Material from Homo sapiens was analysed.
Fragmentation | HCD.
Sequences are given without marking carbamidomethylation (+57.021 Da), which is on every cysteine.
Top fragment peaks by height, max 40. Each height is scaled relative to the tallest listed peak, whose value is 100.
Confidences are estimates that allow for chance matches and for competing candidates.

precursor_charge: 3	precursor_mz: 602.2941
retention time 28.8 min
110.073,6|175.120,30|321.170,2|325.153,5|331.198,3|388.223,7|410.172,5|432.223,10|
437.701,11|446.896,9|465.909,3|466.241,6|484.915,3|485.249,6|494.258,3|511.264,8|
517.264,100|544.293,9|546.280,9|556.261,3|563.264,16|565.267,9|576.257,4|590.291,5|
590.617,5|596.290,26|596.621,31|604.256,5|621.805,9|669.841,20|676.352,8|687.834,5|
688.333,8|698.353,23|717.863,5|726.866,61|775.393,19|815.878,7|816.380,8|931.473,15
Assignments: 517.264 y15^3, 726.866 y14^2, 596.621 prec-NH3^3, 175.120 y1, 596.290 prec-H2O^3, 698.353 y13^2, 669.841 y12^2, 775.393 y15^2, 563.264 y5, 931.473 y9, 437.701 b9^2, 432.223 y4, 544.293 y10^2, 621.805 b13^2, 565.267 b12^2, 816.380 b17^2 M+1, 676.352 y6, 815.878 b17^2, 466.241 y9^2, 110.073 immonium H, 410.172 b5, 604.256 b7, 717.863 y14-H2O^2, 576.257 a7, 556.261 b12-H2O^2
Peptide: [Gln->pyro-Glu]-QGSPGGHNRPGTLMAADR (very strong)
PTMs: cyclisation to pyroglutamate on the N-terminus
Bonds covered: 11 of 17
From protein: G protein pathway suppressor 2 (GPS2, Q13227)
Position in protein: 132-149
Organism: Homo sapiens
Neutral mass: 1803.860 Da
Order not fixed by the main ion series: Q1-S3, P10-T12, A15-D17